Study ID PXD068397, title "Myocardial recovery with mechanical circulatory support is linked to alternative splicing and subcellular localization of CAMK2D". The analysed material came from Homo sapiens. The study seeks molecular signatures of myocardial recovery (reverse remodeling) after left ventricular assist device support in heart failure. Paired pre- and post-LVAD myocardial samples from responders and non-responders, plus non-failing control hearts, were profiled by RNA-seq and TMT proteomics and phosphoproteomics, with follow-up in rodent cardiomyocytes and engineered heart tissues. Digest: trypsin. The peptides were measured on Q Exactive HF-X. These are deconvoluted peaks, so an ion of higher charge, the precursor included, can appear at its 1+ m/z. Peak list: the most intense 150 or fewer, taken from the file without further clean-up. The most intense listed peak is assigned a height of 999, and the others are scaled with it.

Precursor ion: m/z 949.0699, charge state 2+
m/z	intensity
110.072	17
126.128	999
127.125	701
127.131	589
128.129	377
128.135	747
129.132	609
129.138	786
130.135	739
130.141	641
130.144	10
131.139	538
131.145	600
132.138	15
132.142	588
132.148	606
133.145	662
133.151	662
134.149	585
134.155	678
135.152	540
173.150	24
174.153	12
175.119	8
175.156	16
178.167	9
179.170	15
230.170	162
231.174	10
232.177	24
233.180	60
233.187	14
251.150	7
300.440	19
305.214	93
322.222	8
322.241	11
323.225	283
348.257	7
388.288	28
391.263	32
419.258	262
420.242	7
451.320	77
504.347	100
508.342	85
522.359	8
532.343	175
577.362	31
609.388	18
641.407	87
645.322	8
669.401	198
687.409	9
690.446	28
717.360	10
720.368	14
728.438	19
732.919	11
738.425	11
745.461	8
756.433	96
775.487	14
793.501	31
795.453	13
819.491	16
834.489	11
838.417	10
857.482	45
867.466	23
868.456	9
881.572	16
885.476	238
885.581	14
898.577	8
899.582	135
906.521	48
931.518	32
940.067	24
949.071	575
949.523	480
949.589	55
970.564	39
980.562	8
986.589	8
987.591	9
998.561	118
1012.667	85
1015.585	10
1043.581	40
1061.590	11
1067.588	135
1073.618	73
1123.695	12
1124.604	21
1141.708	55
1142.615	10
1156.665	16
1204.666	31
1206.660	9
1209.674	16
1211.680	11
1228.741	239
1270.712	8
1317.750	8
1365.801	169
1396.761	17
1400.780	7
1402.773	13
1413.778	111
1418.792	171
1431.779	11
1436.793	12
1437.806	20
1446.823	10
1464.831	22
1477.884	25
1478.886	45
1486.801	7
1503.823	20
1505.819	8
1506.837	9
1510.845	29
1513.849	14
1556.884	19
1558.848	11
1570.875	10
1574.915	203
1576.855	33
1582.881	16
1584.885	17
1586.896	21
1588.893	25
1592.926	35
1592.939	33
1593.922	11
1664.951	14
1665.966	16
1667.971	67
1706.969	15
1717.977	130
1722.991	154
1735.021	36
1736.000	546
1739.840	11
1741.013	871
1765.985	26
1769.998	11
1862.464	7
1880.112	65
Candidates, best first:
1. (tmtpro)-LNHSEK(tmtpro)EK(tmtpro) | 65%
2. (tmtpro)-NLHSEK(tmtpro)EK(tmtpro) | 30%
Two adjacent residues could be the other way round.
Measured neutral mass: 1896.125 Da
Interpreted peaks, taking the likeliest candidate:
Imm-H: 110.072
tag reporter: 126.128
tag reporter: 127.125
tag reporter: 127.131
tag reporter: 128.129
tag reporter: 128.135
tag reporter: 129.132
tag reporter: 129.138
tag reporter: 130.135
tag reporter: 130.141
tag reporter: 130.144
tag reporter: 131.139
tag reporter: 131.145
tag reporter: 132.138
tag reporter: 132.142
tag reporter: 132.148
tag reporter: 133.145
tag reporter: 133.151
tag reporter: 134.149
tag reporter: 134.155
tag reporter: 135.152
whole tag: 305.214
y1: 451.320
a2: 504.347
b2: 532.343
a3: 641.407
b3: 669.401
a4: 728.438
b4-H2O: 738.425
b4: 756.433
a5: 857.482
b5-H2O: 867.466
b5-NH3: 868.456
b5: 885.476
p-H2O 2+: 940.067
p 2+: 949.071
y3: 1012.667
y4-H2O: 1123.695
y4: 1141.708
y5: 1228.741
y6: 1365.801
b7: 1446.823